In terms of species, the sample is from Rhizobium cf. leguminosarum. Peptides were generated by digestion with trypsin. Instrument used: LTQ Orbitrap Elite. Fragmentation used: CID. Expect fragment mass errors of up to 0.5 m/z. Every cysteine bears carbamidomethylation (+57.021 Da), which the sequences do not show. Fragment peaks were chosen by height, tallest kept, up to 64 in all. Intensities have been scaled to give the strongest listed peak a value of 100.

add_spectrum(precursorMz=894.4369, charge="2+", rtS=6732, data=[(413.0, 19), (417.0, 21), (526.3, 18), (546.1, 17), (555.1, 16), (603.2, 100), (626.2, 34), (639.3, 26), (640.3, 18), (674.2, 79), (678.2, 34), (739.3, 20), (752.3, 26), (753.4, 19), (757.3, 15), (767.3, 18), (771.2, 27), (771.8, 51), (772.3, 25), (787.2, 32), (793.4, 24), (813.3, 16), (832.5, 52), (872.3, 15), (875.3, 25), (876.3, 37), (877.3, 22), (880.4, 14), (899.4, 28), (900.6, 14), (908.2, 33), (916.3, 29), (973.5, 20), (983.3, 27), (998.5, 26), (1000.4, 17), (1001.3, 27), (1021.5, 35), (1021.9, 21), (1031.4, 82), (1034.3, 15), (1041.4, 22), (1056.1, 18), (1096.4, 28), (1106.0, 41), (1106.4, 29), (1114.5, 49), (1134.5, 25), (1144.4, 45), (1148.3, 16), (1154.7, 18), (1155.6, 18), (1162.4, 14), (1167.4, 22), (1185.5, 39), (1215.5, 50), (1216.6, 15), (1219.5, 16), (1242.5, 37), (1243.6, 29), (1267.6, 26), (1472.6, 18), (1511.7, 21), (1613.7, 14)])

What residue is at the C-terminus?
Arginine, i.e. R.

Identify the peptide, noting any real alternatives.
ESVEQALDEIAGELER (99%)

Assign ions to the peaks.
417.0 [y3 or a4] | 546.1 [y4] | 555.1 [b5-18] | 603.2 [y5] | 626.2 [b6-18] | 674.2 [y6] | 739.3 [b7-18] | 757.3 [b7] | 787.2 [y7] | 872.3 [b8] | 899.4 [y8-17] | 916.3 [y8] | 983.3 [b9-18] | 1001.3 [b9] | 1031.4 [y9] | 1096.4 [b10-18] | 1114.5 [b10] | 1144.4 [y10] | 1167.4 [b11-18] | 1185.5 [b11] | 1215.5 [y11] | 1216.6 [y11 13C] | 1242.5 [b12] | 1243.6 [b12 13C] | 1472.6 [y13] | 1613.7 [b15]

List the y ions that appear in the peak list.
y4, y5, y6, y7, y8, y9, y10, y11 and y13.

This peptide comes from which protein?
Cobyric acid synthase (cobQ, B5ZT17, Rhizobium leguminosarum), residues 457 to 472; the same sequence is also encoded elsewhere (other genes: 1).

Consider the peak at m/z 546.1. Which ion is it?
The ion at m/z 546.1 is y4, corresponding to the last 4 residues (ELER), charge 1+.

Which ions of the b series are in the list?
b7, b8, b9, b10, b11, b12 and b15.